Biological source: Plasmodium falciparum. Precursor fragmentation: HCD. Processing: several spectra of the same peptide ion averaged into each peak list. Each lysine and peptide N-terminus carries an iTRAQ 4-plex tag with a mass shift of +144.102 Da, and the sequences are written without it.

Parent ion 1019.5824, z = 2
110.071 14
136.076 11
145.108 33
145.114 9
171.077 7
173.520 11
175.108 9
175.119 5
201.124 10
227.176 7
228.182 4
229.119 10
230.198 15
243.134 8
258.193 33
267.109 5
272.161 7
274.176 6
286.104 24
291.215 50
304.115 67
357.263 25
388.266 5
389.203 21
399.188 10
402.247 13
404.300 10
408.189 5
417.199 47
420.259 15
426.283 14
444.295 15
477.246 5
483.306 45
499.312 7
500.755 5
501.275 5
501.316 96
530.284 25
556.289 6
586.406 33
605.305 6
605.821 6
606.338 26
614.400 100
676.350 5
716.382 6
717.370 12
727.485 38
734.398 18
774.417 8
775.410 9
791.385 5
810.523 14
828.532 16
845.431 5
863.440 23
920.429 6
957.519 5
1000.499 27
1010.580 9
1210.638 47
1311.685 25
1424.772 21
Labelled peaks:
- 291.22: y1 +K
- 420.26: y2 +E
- 606.34: y3 +W
- 734.40: y4 +Q
- 863.44: y5 +E
- 1000.50: y6 +H
- 1210.64: y8 +PI
- 605.82: y8++
- 1311.69: y9 +T
- 1424.77: y10 +I
- 258.19: b1 +I
- 357.26: b2 +V
- 444.30: b3 +S
- 501.32: b4 +G
- 614.40: b5 +I
- 727.49: b6 +I
- 828.53: b7 +T
- 402.25: y2-H2O
- 716.38: y4-H2O
- 717.37: y4-NH3
- 845.43: y5-H2O
- 426.28: b3-H2O
- 483.31: b4-H2O
- 810.52: b7-H2O
- 230.20: a1
- 586.41: a5
- 1010.58: prec-H2O++
- 227.18: II internal
- 267.11: HE internal
- 477.25: PIHE internal
- 605.31: PIHEQ internal
- 791.39: PIHEQW internal
- 110.07: imm(H)
- 145.11: intact tag
Possible peptides:
* IVSGIITPIHEQWEK [99%]
Mods: only the fixed ones
Explained intensity: 69%